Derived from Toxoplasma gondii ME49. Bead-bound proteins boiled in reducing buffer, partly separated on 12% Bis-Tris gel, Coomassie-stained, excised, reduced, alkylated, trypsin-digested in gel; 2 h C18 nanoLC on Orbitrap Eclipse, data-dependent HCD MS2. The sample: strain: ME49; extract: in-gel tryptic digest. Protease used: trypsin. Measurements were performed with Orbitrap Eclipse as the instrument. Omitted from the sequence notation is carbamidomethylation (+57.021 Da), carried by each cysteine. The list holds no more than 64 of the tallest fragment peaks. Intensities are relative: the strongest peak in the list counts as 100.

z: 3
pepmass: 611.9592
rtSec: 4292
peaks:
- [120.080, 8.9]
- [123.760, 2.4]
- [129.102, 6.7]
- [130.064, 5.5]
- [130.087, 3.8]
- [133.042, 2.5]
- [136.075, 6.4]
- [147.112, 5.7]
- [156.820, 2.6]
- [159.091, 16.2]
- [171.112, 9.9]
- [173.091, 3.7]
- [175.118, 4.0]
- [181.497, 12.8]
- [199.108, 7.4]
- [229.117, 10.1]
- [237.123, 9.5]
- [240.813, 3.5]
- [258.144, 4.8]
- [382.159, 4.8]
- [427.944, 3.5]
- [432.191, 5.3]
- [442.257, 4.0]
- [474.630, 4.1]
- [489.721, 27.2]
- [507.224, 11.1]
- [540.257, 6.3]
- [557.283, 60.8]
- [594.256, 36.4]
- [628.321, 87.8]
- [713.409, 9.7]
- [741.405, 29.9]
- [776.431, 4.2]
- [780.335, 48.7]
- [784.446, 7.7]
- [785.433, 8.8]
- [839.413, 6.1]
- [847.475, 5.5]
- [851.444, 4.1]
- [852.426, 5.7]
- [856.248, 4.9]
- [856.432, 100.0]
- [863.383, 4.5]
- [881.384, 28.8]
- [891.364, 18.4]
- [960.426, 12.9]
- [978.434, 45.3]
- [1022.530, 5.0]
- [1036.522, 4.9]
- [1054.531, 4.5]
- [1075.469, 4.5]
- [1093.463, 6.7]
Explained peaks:
ion	m/z
y1 +K	147.112
y4 +CAE	507.224
y5 +S	594.256
y6 +W	780.335
y7 +T	881.384
y8 +P	978.434
y8^2+	489.721
y9 +D	1093.463
b3 +RVW	442.257
b4 +D	557.283
b5 +A	628.321
b6 +L	741.405
b7 +D	856.432
b9 +PT	1054.531
y1-18	129.102
y1-17	130.087
y2-18	258.144
y6-17^2+	382.159
y7-18^2+	432.191
y8-18	960.426
b2-17^2+	120.080
b4-17	540.257
b7-17	839.413
b9-18	1036.522
a6	713.409
internal PT-28	171.112
internal PT	199.108
internal LD	229.117
imm C(cam)	133.042
imm W	159.091
Possible sequences:
#1 RVWDALDPTWSCAEK, 99%
Calculated monoisotopic mass: 1832.8516 Da; Precursor error: +2.3 ppm; Share of listed intensity explained: 83%; Bond coverage: 10 of 14; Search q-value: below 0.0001; From protein: Rhoptry protein ROP14 (ROP14, A0A125YXB1); Residues: 57-71; Taxon: Toxoplasma gondii; Measured neutral mass: 1832.856 Da